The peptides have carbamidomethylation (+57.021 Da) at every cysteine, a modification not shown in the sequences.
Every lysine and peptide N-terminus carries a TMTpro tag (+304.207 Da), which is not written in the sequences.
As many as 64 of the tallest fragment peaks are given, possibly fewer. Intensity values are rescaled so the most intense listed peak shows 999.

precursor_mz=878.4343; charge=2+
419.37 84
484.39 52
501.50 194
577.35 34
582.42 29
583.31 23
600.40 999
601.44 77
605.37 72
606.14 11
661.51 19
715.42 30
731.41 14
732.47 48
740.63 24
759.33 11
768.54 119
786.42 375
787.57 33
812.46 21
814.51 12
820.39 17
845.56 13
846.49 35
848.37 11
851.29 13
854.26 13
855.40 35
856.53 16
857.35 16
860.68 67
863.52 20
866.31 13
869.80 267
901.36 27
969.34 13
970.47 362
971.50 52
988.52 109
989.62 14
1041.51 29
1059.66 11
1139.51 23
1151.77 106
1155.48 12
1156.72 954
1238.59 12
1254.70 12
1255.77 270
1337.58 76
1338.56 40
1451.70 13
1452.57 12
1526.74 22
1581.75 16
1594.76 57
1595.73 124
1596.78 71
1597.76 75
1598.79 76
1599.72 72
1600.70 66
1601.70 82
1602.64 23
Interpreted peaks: 501.50: y(5), 600.40: y(6), 715.42: y(7), 786.42: y(8), 901.36: y(9), 988.52: y(10), 1151.77: y(11), 1337.58: y(12), 419.37: b(1), 605.37: b(2), 768.54: b(3), 855.40: b(4), 970.47: b(5), 1041.51: b(6), 1156.72: b(7), 1255.77: b(8), 484.39: y(5)-NH3, 582.42: y(6)-H2O, 1139.51: b(7)-NH3, 577.35: a(2), 740.63: a(3), 869.80: prec-H2O²⁺, 601.44: y(6) isotope, 787.57: y(8) isotope, 856.53: b(4) isotope, 989.62: y(10) isotope, 1338.56: y(12) isotope
Potential peptides:
1. NWYSDADVPASAR (99%)
Formula: C71[13C]7H115N19[15N]2O25
Calculated monoisotopic mass: 1754.8549 Da
Share of listed intensity explained: 79%
Backbone bonds with an ion: 8 of 12
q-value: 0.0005
Observed mass: 1754.854 Da

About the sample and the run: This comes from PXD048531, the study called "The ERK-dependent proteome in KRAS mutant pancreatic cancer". Sample: Homo sapiens. Urea lysis, reduction/alkylation, LysC/trypsin digestion, TMTpro 16-plex labelling, high-pH RP fractionation (24 proteome fractions; Fe-NTA then TiO2 phosphoenrichment), nanoLC C18 120 min on Orbitrap Fusion Lumos, SPS-MS3 for proteome, HCD MS2 for phosphoproteome. Recorded for this sample: material: cultured cells; health: pancreatic ductal adenocarcinoma (KRAS mutant); extract: total peptides (global proteome); multiplexed conditions: SCH772984 1 uM vs vehicle (DMSO), 1 h and 24 h; fraction: 15. Proteolytic enzyme: trypsin. Data were collected with CID fragmentation on Orbitrap Fusion Lumos. The fragment scans are low resolution (about ±0.5 m/z).